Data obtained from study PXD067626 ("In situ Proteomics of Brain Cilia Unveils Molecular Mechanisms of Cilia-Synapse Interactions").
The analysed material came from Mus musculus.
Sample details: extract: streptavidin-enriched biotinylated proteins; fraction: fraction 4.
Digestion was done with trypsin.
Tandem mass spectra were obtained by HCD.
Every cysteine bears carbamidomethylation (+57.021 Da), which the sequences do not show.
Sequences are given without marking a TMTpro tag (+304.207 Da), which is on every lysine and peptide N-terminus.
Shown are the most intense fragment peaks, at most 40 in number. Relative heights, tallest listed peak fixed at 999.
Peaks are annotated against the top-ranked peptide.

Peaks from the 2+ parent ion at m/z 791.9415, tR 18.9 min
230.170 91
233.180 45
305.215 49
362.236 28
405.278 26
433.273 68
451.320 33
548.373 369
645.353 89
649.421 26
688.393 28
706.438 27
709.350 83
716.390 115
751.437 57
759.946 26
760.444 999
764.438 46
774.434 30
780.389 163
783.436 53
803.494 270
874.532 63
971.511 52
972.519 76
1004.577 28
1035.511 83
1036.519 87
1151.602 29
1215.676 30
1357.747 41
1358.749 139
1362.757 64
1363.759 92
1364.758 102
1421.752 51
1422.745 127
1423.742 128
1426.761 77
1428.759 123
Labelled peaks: 451.320 -> y1, 548.373 -> y2, 649.421 -> y3, 706.438 -> y4, 803.494 -> y5, 874.532 -> y6, 362.236 -> b1, 433.273 -> b2, 709.350 -> b4, 780.389 -> b5, 1035.511 -> b8, 645.353 -> b4-CH4SO, 716.390 -> b5-CH4SO, 971.511 -> b8-CH4SO, 405.278 -> a2, 759.946 -> parent-CH4SO++, 783.436 -> parent-NH3++, 305.215 -> tag ion, 1036.519 -> b8 13C
Proposed peptides:
1) GAM(+15.99)EAPGTPK (confidence 0.99)
Modifications: oxidation on M3; Molecular formula: C56[13C]14H117N13[15N]4O21S; Theoretical neutral mass: 1581.8682 Da; Error: +0.2 ppm; Source protein: Proline-rich transmembrane protein 3 (Prrt3, Q6PE13); Residues: 346-355; Organism: Mus musculus; Measured neutral mass: 1581.868 Da; Residues the ladder does not order: M3-E4